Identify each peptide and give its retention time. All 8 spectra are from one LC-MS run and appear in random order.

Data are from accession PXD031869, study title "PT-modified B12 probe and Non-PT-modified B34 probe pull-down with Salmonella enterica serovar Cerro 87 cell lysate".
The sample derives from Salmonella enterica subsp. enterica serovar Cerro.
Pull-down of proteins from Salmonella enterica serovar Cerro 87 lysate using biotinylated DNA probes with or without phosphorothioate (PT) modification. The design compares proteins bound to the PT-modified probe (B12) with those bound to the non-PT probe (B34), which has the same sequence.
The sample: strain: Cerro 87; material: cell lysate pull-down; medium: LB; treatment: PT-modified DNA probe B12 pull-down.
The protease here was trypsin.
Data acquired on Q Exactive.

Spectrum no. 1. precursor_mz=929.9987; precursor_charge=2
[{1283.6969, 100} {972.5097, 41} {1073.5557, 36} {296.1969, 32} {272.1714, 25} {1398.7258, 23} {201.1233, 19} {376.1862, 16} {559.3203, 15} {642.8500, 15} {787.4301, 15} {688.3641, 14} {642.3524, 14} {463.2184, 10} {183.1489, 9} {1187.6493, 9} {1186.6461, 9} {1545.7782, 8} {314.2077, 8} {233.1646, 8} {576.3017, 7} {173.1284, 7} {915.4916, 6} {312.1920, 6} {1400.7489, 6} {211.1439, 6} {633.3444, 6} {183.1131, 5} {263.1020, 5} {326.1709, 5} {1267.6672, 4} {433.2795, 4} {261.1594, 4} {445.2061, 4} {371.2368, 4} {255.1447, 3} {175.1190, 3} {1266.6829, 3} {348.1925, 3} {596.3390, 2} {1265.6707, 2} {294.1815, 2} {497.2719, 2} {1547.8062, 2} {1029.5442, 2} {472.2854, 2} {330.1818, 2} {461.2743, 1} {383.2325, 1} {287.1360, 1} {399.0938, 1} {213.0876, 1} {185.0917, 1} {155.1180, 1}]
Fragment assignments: 173.1284 is a2, 175.1190 is y1, 183.1131 is b2-H2O, 183.1489 is internal PL-CO, 185.0917 is internal DP-CO, 201.1233 is b2, 211.1439 is internal PL, 213.0876 is internal DP, 233.1646 is internal LF-CO, 255.1447 is y2-NH3, 261.1594 is internal LF, 263.1020 is internal FD, 272.1714 is y2, 287.1360 is internal TGQ, 294.1815 is internal PLT-H2O, 296.1969 is b3-H2O, 312.1920 is internal PLT, 314.2077 is b3, 326.1709 is internal DPL, 330.1818 is internal SLF-H2O, 348.1925 is internal SLF, 371.2368 is y3, 376.1862 is internal LFD, 433.2795 is a4, 461.2743 is b4, 463.2184 is internal SLFD, 472.2854 is y4, 497.2719 is internal PLTGQ, 559.3203 is y5, 576.3017 is b5, 596.3390 is internal PLTGQV, 633.3444 is y12-H2O^2, 642.3524 is y12^2, 642.8500 is y12^2+i, 688.3641 is y6, 787.4301 is y7, 915.4916 is y8, 972.5097 is y9, 1073.5557 is y10, 1186.6461 is y11, 1187.6493 is y11+i, 1265.6707 is y12-H2O, 1266.6829 is y12-NH3, 1283.6969 is y12, 1398.7258 is y13, 1545.7782 is y14
Best match: LSLFDPLTGQVESTVPR
Confidence: near certain
RT (min): 51.1

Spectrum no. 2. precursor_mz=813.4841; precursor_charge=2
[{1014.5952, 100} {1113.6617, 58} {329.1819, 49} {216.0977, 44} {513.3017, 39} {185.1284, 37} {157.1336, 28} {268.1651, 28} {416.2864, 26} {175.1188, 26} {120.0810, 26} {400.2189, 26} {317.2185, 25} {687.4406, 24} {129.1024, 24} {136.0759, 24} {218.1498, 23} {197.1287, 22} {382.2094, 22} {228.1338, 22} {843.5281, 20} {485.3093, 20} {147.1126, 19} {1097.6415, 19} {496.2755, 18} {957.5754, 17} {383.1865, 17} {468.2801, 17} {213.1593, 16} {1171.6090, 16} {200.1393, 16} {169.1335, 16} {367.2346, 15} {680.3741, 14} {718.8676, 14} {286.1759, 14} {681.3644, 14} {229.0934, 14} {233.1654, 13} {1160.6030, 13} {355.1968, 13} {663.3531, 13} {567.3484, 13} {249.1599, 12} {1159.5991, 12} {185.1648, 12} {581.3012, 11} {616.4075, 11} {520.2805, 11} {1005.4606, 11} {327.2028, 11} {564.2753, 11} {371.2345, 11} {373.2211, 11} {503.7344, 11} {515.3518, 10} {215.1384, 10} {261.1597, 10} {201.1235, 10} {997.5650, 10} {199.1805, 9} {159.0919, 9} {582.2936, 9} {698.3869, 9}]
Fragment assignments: 129.1024 is y1-H2O, 147.1126 is y1, 157.1336 is a2, 185.1284 is b2, 185.1648 is internal LV-CO, 197.1287 is internal LT-H2O, 200.1393 is y2-H2O, 201.1235 is y2-NH3, 213.1593 is internal LV, 215.1384 is internal LT, 216.0977 is internal TN, 218.1498 is y2, 228.1338 is internal NL, 229.0934 is internal GNG, 268.1651 is b3-H2O, 286.1759 is b3, 317.2185 is y3, 327.2028 is internal NLV, 329.1819 is internal LTN, 382.2094 is b4-H2O, 400.2189 is b4, 416.2864 is y4, 485.3093 is a5, 496.2755 is b5-NH3, 513.3017 is b5, 515.3518 is y5, 616.4075 is y6, 687.4406 is y7, 843.5281 is y9, 957.5754 is y10, 997.5650 is y11-NH3, 1014.5952 is y11, 1113.6617 is y12
Best match: ALTNLVGNGVATVVVAK
Confidence: near certain
RT (min): 40.4

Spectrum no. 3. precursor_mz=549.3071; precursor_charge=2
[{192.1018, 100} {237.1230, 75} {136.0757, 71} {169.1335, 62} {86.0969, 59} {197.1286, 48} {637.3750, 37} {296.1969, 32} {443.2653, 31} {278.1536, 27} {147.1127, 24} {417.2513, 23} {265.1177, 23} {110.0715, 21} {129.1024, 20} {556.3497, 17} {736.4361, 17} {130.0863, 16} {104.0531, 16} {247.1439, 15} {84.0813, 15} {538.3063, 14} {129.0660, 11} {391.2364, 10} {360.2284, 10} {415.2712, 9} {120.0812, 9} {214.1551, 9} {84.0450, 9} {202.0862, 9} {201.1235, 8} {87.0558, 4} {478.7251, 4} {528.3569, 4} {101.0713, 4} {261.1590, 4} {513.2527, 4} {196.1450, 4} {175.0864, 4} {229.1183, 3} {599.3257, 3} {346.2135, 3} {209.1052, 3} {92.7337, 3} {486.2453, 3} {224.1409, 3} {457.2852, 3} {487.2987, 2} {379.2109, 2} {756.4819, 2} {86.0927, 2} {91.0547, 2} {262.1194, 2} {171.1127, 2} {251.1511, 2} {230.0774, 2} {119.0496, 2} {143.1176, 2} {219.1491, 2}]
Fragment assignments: 84.0813 is imm. K-NH3, 86.0969 is imm. L/I, 104.0531 is imm. M, 120.0812 is imm. F, 129.1024 is y1-H2O, 130.0863 is y1-NH3, 136.0757 is imm. Y, 147.1127 is y1, 169.1335 is internal PV-CO, 197.1286 is internal PV, 219.1491 is internal VF-CO, 237.1230 is a2, 247.1439 is internal VF, 261.1590 is internal FI, 265.1177 is b2, 278.1536 is y2, 296.1969 is internal PVV, 346.2135 is internal VVF, 360.2284 is internal VFI, 391.2364 is y3, 417.2513 is y7^2, 443.2653 is internal PVVF, 538.3063 is y4, 556.3497 is internal PVVFI, 637.3750 is y5, 736.4361 is y6
Best match: YTPVVFIMK
Confidence: near certain
RT (min): 39.9

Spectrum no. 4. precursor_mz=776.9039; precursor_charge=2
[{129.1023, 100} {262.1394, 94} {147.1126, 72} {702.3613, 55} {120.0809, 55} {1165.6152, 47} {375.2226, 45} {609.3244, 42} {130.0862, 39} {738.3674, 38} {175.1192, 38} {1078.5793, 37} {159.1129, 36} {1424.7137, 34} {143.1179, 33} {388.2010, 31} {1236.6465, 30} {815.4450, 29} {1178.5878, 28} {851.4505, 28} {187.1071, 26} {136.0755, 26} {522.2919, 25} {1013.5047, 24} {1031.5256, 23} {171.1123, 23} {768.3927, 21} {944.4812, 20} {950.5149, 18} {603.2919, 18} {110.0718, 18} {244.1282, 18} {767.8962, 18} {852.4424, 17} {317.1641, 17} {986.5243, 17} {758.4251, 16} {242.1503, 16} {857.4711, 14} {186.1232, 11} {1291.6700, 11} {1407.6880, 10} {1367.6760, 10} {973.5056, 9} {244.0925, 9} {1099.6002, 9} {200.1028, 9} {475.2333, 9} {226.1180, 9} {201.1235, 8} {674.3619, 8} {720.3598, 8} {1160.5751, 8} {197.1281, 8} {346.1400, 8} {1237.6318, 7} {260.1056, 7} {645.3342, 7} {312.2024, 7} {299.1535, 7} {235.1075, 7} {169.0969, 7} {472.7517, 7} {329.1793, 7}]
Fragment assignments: 120.0809 is imm. F, 129.1023 is y1-H2O, 130.0862 is y1-NH3, 143.1179 is internal AV-CO, 147.1126 is y1, 169.0969 is b2-NH3, 171.1123 is internal AV, 186.1232 is b2, 235.1075 is internal SF, 244.1282 is y2-H2O, 260.1056 is internal GMA, 262.1394 is y2, 299.1535 is b3-H2O, 317.1641 is b3, 375.2226 is y3, 388.2010 is b4, 472.7517 is b10^2, 475.2333 is b5, 522.2919 is y4, 603.2919 is b7, 609.3244 is y5, 674.3619 is a8, 702.3613 is b8, 720.3598 is y6-H2O, 738.3674 is y6, 767.8962 is p-H2O^2, 768.3927 is p-NH3^2, 815.4450 is b9, 851.4505 is y7, 944.4812 is b10, 950.5149 is y8, 1013.5047 is b11-H2O, 1031.5256 is b11, 1078.5793 is y10, 1160.5751 is b12-H2O, 1165.6152 is y11, 1178.5878 is b12, 1236.6465 is y12, 1291.6700 is b13, 1367.6760 is y13, 1407.6880 is y14-NH3, 1424.7137 is y14
Best match: KGMASGAVIESFLDK
Confidence: near certain
RT (min): 39.1

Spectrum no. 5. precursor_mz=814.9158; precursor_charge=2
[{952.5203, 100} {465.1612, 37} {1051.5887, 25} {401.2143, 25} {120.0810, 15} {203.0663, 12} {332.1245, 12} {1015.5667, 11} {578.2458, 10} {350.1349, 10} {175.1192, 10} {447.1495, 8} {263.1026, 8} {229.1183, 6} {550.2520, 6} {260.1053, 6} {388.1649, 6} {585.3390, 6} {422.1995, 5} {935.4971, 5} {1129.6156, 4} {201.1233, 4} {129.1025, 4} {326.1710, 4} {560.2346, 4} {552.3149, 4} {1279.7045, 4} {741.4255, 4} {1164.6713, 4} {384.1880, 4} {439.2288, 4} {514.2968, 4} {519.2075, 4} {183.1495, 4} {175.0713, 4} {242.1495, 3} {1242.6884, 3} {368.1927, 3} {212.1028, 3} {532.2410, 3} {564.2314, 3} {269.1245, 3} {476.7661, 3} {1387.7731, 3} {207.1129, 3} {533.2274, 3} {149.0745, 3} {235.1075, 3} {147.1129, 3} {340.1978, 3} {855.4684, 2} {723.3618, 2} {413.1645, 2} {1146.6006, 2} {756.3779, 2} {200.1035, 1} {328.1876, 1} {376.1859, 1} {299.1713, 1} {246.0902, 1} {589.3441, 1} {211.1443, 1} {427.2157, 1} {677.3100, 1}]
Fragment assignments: 120.0810 is imm. F, 175.0713 is a2, 175.1192 is y1, 183.1495 is internal IP-CO, 201.1233 is internal DI-CO, 203.0663 is b2, 207.1129 is internal SF-CO, 211.1443 is internal IP, 212.1028 is internal PN, 229.1183 is internal DI, 235.1075 is internal SF, 263.1026 is internal FD, 269.1245 is internal PNG, 328.1876 is internal DIV, 332.1245 is b3-H2O, 350.1349 is b3, 368.1927 is internal VPNG, 376.1859 is internal FDI, 384.1880 is y3-NH3, 401.2143 is y3, 439.2288 is internal PNGVA, 447.1495 is b4-H2O, 465.1612 is b4, 476.7661 is y9^2, 514.2968 is y4, 550.2520 is a5, 552.3149 is internal PNGVAI, 560.2346 is b5-H2O, 578.2458 is b5, 585.3390 is y5, 677.3100 is b6, 741.4255 is y7, 855.4684 is y8, 935.4971 is y9-NH3, 952.5203 is y9, 1051.5887 is y10, 1164.6713 is y11, 1279.7045 is y12
Best match: DSFDIVPNGVAIPER
Confidence: near certain
RT (min): 42.2

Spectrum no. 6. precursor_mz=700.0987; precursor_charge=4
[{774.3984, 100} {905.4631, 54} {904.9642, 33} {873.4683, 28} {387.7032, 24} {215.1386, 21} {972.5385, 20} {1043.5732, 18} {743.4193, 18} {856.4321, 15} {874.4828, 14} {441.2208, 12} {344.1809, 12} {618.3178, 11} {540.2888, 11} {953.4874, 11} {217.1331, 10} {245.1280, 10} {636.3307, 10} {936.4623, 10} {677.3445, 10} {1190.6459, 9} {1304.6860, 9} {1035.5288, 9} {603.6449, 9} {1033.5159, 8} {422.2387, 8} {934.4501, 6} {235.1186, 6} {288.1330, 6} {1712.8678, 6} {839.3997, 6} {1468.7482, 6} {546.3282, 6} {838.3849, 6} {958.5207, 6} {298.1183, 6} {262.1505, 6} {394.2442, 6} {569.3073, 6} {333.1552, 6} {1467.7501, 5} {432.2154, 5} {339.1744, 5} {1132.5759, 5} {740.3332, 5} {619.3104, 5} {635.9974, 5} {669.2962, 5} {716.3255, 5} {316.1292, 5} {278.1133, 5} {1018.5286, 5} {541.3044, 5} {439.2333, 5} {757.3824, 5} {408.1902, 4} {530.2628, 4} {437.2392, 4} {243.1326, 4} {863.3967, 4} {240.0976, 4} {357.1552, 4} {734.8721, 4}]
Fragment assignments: 215.1386 is b2, 217.1331 is internal PF-CO, 235.1186 is internal PH, 243.1326 is internal LE, 245.1280 is internal PF, 278.1133 is internal YN, 288.1330 is internal EW-CO, 298.1183 is internal EW-H2O, 316.1292 is internal EW, 333.1552 is internal NFA, 339.1744 is y5^2, 344.1809 is b3, 387.7032 is y6^2, 408.1902 is internal PFY, 437.2392 is y7^2, 439.2333 is internal PPPF, 441.2208 is y3, 530.2628 is b4, 540.2888 is y4, 603.6449 is y15^3, 635.9974 is y16^3, 636.3307 is y16^3+i, 677.3445 is y5, 757.3824 is y6-NH3, 774.3984 is y6, 856.4321 is y14^2, 873.4683 is y7, 904.9642 is y15^2, 905.4631 is y15^2+i, 953.4874 is y16^2, 972.5385 is y8, 1043.5732 is y9, 1190.6459 is y10, 1304.6860 is y11, 1467.7501 is y12, 1468.7482 is y12+i
Best match: TLEWSTSSPPPFYNFAVVPHVHER
Confidence: near certain
RT (min): 46.2

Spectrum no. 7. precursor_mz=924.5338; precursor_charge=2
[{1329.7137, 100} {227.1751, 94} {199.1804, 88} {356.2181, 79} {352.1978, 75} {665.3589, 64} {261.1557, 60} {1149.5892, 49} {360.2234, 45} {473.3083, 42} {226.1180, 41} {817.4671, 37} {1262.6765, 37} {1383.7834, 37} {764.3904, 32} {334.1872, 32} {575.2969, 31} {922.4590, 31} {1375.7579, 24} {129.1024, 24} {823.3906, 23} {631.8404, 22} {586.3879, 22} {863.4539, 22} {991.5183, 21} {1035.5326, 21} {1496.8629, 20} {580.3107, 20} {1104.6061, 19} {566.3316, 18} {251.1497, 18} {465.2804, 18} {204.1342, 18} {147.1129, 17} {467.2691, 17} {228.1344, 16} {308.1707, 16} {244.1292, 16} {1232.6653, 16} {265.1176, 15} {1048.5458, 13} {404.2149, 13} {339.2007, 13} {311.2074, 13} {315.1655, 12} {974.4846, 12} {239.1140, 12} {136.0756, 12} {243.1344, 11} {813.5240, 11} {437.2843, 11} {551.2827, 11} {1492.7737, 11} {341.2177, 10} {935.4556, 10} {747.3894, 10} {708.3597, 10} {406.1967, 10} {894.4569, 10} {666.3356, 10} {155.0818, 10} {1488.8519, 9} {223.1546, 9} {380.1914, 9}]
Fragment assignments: 129.1024 is y1-H2O, 147.1129 is y1, 199.1804 is internal IL-CO, 223.1546 is internal HL-CO, 227.1751 is internal IL, 228.1344 is internal LN, 239.1140 is internal TH, 244.1292 is y2-NH3, 251.1497 is internal HL, 261.1557 is y2, 334.1872 is b3-H2O, 341.2177 is internal LNI, 352.1978 is b3, 360.2234 is y3, 437.2843 is a4, 465.2804 is b4, 473.3083 is y4, 575.2969 is b10^2, 580.3107 is b5, 586.3879 is y5, 631.8404 is b11^2, 708.3597 is b6, 813.5240 is y7, 817.4671 is y14^2, 823.3906 is b7, 922.4590 is b8, 1035.5326 is b9, 1149.5892 is b10, 1262.6765 is b11, 1375.7579 is b12, 1383.7834 is y12, 1488.8519 is b13, 1496.8629 is y13
Best match: ITHLDQDVLNILLVNK
Confidence: near certain
RT (min): 51.8

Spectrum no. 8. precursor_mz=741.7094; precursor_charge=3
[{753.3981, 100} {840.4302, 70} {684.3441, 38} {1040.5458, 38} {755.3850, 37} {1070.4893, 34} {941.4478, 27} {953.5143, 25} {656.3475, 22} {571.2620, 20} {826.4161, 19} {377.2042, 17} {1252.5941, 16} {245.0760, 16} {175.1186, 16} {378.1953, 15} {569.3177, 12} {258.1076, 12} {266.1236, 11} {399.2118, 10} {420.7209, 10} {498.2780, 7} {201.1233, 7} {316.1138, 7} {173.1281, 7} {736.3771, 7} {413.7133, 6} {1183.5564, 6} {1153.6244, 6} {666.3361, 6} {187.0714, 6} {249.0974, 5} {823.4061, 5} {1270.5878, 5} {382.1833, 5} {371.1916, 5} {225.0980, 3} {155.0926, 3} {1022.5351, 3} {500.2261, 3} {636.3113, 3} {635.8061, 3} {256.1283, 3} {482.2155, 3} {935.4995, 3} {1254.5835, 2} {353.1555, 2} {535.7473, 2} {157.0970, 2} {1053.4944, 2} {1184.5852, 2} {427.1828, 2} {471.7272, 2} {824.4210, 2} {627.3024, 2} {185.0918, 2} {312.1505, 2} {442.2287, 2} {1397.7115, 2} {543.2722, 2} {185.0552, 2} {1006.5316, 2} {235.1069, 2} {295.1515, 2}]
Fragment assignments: 157.0970 is internal SP-CO, 173.1281 is internal LS-CO, 175.1186 is y1, 185.0918 is internal SP, 187.0714 is internal AD, 201.1233 is internal LS, 225.0980 is internal SH, 235.1069 is internal SF, 245.0760 is internal DE, 249.0974 is b2-NH3, 256.1283 is internal PSA, 258.1076 is internal AAD, 266.1236 is b2, 295.1515 is y2-NH3, 316.1138 is internal ADE, 353.1555 is b3, 371.1916 is internal LAAD, 377.2042 is y7^2, 378.1953 is b7^2, 382.1833 is y3-NH3, 399.2118 is y3, 413.7133 is b8^2, 420.7209 is y8^2, 442.2287 is internal PSAVS, 482.2155 is b4-H2O, 498.2780 is y4, 500.2261 is b4, 535.7473 is b10^2, 569.3177 is y5, 571.2620 is b5, 635.8061 is b12^2, 636.3113 is b12^2+i, 656.3475 is y6, 666.3361 is b6-H2O, 684.3441 is b6, 736.3771 is y7-NH3, 753.3981 is y7, 755.3850 is b7, 823.4061 is y8-NH3, 826.4161 is b8, 840.4302 is y8, 935.4995 is y9-H2O, 941.4478 is b9, 953.5143 is y9, 1022.5351 is y10-H2O, 1040.5458 is y10, 1070.4893 is b10, 1153.6244 is y11, 1252.5941 is b12-H2O, 1397.7115 is y13
Best match: HQSFALAADELSLSPSAVSHR
Confidence: near certain
RT (min): 34.5